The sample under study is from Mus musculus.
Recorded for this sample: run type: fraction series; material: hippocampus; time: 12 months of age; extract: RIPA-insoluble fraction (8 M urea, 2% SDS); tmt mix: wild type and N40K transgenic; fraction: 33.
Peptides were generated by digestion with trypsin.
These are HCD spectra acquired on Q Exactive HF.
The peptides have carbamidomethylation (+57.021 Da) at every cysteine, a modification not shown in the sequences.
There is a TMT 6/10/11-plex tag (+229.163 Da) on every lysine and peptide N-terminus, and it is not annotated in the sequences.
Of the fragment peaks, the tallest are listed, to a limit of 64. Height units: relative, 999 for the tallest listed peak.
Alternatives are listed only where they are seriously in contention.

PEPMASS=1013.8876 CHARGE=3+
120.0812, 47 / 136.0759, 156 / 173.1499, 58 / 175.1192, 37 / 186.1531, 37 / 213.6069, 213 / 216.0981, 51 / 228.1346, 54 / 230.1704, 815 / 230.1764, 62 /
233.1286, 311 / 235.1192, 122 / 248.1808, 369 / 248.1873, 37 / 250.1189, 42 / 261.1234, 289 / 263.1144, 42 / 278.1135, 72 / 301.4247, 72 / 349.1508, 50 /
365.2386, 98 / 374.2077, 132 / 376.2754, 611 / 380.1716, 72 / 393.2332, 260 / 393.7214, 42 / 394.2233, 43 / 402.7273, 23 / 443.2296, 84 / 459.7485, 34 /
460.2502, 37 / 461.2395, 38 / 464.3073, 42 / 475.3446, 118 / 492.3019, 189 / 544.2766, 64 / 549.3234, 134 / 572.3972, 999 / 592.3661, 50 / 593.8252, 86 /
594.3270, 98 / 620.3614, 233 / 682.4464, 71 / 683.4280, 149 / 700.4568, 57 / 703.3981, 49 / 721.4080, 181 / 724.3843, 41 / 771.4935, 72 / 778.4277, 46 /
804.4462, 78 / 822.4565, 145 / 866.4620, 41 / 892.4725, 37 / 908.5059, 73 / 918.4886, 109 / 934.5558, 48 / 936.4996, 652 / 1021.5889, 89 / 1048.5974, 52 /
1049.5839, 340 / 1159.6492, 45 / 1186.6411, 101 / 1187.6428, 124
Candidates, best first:
1) YVGATTNIHPYLSTMINYAQPVK [0.99]
Mods: only the fixed ones | Formula: C134[13C]8H221N31[15N]2O38S | Calculated mass: 3038.6305 Da | Share of listed intensity explained: 82% | Bond coverage: 16 of 22 | Neutral mass: 3038.641 Da
Marked peaks:
mz,ion
136.0759,imm Y
216.0981,int. TN
228.1346,int. NI
230.1704,whole tag
233.1286,int. PY-CO
235.1192,int. HP
250.1189,int. NY-CO
261.1234,int. PY
278.1135,int. NY
349.1508,int. NYA
365.2386,a1
374.2077,int. PYL
376.2754,y1
393.2332,b1
461.2395,int. PYLS
464.3073,a2
475.3446,y2
492.3019,b2
549.3234,b3
572.3972,y3
592.3661,a4
593.8252,b9++
594.3270,b9++ isotope
620.3614,b4
682.4464,y4-H2O
683.4280,y4-NH3
700.4568,y4
703.3981,b5-H2O
721.4080,b5
771.4935,y5
804.4462,b6-H2O
822.4565,b6
908.5059,a7
918.4886,b7-H2O
934.5558,y6
936.4996,b7
1021.5889,a8
1048.5974,y7
1049.5839,b8
1186.6411,b9
1187.6428,b9 isotope